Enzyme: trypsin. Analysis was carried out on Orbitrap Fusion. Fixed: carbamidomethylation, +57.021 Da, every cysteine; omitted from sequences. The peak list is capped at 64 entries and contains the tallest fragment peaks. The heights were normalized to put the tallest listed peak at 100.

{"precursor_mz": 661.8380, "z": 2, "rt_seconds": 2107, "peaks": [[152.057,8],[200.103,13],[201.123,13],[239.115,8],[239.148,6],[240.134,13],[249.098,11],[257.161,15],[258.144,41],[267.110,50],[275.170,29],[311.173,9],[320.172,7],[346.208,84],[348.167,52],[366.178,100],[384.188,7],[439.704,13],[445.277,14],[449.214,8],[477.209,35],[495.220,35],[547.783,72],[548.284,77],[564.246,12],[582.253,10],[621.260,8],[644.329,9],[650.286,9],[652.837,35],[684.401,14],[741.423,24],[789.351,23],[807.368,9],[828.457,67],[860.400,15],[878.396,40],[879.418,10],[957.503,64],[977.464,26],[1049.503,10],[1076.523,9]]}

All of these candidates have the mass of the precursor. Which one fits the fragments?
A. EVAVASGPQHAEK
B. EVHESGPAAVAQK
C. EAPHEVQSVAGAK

Option: B; peptide: EVHESGPAAVAQK. Matching the b and y ions to the spectrum gives 1 for A, 15 for B and 7 for C.

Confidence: 99%
Peak identities: 275.170 = y2, 346.208 = y3, 445.277 = y4, 684.401 = y7, 741.423 = y8, 828.457 = y9, 957.503 = y10, 547.783 = y11²⁺, 366.178 = b3, 495.220 = b4, 582.253 = b5, 807.368 = b8, 878.396 = b9, 439.704 = b9²⁺, 977.464 = b10, 257.161 = y2-H2O, 258.144 = y2-NH3, 348.167 = b3-H2O, 477.209 = b4-H2O, 564.246 = b5-H2O, 621.260 = b6-H2O, 789.351 = b8-H2O, 860.400 = b9-H2O, 201.123 = a2, 652.837 = precursor-H2O²⁺, 200.103 = AQ internal, 239.115 = HE-CO internal, 240.134 = PAA internal, 249.098 = HE-H2O internal, 267.110 = HE internal, 548.284 = y11²⁺+i